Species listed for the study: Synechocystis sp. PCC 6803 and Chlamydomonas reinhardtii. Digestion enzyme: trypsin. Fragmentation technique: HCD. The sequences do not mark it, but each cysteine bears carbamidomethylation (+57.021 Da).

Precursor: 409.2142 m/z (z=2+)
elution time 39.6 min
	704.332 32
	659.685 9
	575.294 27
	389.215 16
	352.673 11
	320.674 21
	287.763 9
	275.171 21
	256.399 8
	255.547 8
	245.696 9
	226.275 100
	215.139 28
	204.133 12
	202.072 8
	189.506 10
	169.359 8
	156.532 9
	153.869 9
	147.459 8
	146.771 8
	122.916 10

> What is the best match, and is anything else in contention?
IEWNAGK [0.99]

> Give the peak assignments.
204.133 y2, 275.171 y3, 389.215 y4, 575.294 y5, 704.332 y6, 352.673 y6^2, 215.139 a2

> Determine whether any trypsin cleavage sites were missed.
None.

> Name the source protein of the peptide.
Uncharacterized protein (CHLRE_09g416350v5, A8J513, Chlamydomonas reinhardtii), residues 188 to 194.